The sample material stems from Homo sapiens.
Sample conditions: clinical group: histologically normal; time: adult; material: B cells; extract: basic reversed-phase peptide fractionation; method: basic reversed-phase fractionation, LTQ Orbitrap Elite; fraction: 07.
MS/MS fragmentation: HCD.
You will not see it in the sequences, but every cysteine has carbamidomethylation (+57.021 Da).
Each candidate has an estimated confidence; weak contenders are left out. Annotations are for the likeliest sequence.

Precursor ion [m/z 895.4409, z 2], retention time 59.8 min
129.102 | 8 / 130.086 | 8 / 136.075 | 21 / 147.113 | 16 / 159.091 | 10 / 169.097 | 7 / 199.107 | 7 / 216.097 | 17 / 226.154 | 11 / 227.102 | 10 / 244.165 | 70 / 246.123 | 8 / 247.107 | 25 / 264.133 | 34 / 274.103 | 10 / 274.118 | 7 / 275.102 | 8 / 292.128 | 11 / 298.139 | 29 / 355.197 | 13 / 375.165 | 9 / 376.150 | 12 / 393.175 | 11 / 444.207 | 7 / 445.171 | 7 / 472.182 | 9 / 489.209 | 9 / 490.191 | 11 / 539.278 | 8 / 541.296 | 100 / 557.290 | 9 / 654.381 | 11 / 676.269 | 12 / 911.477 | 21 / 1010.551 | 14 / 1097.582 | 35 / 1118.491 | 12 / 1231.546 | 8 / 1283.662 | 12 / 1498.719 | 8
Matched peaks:
129.102 → y1-H2O+
130.086 → y1-NH3+
136.075 → imm. Y
147.113 → y1+
159.091 → imm. W
169.097 → int. PA
199.107 → int. EP-CO
216.097 → int. TN
226.154 → y2-H2O+
227.102 → int. EP
244.165 → y2+
264.133 → a2+
274.118 → b2-H2O+
275.102 → b2-NH3+
292.128 → b2+
298.139 → int. PAE
355.197 → y3-H2O+
375.165 → b3-H2O+
376.150 → b3-NH3+
393.175 → b3+
444.207 → int. SVEQ
489.209 → b4-H2O+
490.191 → b4-NH3+
541.296 → y5+
654.381 → y6+
676.269 → b5-NH3+
911.477 → y8+
1010.551 → y9+
1097.582 → y10+
1118.491 → b9-H2O+
1283.662 → y11+
Candidates, best first:
1. QYTNWSVEQLPAEPK [secure]
Modifications: none | Calculated monoisotopic mass: 1788.8683 Da | Backbone bonds with an ion: 10 of 14 | Taxon: Homo sapiens | Neutral mass: 1788.867 Da | Order not shown by the fragments: Q1-Y2, E8-Q9, P11-E13